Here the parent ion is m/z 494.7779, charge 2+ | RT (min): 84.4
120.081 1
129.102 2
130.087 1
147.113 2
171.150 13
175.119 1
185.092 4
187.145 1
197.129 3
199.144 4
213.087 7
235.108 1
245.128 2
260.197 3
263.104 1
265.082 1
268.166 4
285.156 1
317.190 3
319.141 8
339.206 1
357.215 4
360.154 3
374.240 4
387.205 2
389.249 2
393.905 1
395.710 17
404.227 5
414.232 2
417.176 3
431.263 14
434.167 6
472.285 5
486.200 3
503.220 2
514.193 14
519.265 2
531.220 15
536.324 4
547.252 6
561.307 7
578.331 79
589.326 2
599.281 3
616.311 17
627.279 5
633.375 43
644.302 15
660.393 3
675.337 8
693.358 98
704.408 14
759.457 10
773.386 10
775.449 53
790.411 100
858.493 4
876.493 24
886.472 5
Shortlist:
1. VVPDFGNLK - 0.99
Chemical formula: C46H73N11O13
Mass error: +2.3 ppm
Matched intensity: 63%
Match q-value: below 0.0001
Observed mass: 987.541 Da
Order not shown by the fragments: none
Interpreted peaks: 120.081 immonium F, 129.102 y1-H2O, 130.087 y1-NH3, 147.113 y1, 171.150 a2, 185.092 int(PD-CO), 197.129 int(VP), 199.144 b2, 213.087 int(PD), 235.108 int(DF-CO), 260.197 y2, 263.104 int(DF), 285.156 int(GNL), 319.141 int(FGN), 357.215 y3-NH3, 360.154 int(PDF), 374.240 y3, 395.710 y7 2+, 414.232 y4-NH3, 417.176 int(PDFG), 431.263 y4, 434.167 int(DFGN), 531.220 int(PDFGN), 561.307 y5-NH3, 578.331 y5, 644.302 int(PDFGNL), 693.358 y6, 773.386 y7-NH3, 790.411 y7

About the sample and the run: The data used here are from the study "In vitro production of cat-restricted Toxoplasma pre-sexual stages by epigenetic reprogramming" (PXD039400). Species listed for the study: Homo sapiens and Toxoplasma gondii RH. Sample conditions: strain: RH AP2XII-1 mAID / AP2XI-2 mAID; material: infected human foreskin fibroblast cells; genotype: AP2XII-1 and AP2XI-2 conditional double knockdown (auxin-inducible degron); treatment: indole-3-acetic acid (AP2 depletion); time: 48 h; medium: DMEM with 10% fetal bovine serum. Proteolysis: trypsin. Acquired on Q Exactive HF.